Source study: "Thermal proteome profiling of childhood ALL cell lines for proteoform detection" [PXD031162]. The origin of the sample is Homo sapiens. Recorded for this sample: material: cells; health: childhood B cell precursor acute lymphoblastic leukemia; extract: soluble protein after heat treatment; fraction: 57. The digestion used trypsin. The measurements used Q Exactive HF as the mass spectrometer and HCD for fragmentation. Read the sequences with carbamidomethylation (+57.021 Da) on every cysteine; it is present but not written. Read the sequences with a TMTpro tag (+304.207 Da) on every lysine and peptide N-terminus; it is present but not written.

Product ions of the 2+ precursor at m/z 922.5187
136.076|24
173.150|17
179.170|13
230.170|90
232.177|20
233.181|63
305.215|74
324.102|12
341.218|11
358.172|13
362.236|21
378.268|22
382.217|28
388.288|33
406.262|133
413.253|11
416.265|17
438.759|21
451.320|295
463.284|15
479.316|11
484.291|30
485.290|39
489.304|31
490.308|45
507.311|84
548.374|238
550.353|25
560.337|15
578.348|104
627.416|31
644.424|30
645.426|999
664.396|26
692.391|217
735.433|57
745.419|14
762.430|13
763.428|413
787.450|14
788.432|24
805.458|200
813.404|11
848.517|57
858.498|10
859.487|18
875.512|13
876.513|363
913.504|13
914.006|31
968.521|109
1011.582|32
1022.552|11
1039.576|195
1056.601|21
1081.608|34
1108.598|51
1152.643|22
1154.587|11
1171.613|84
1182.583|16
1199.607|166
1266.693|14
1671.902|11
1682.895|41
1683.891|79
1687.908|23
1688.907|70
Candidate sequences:
- TTANAIYCPPK | very strong
Intensity explained: 83%
Bonds covered: 10 of 10
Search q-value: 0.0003
Protein match: 26S proteasome non-ATPase regulatory subunit 11 (PSMD11, O00231)
Location: 195-205
Precursor neutral mass: 1843.023 Da
Stretches of unproven order: none
Peak labels:
451.320 y1+
548.374 y2+
645.426 y3+
805.458 y4+
968.521 y5+
1081.608 y6+
1152.643 y7+
1266.693 y8+
406.262 b1+
507.311 b2+
578.348 b3+
692.391 b4+
763.428 b5+
876.513 b6+
1039.576 b7+
1199.607 b8+
627.416 y3-H2O+
787.450 y4-H2O+
788.432 y4-NH3+
489.304 b2-H2O+
560.337 b3-H2O+
745.419 b5-H2O+
858.498 b6-H2O+
859.487 b6-NH3+
1022.552 b7-NH3+
1182.583 b8-NH3+
378.268 a1+
479.316 a2+
550.353 a3+
664.396 a4+
735.433 a5+
848.517 a6+
1011.582 a7+
1171.613 a8+
913.504 p-H2O++
914.006 p-NH3++
324.102 internal YC
358.172 internal TANA
136.076 imm. Y
305.215 whole tag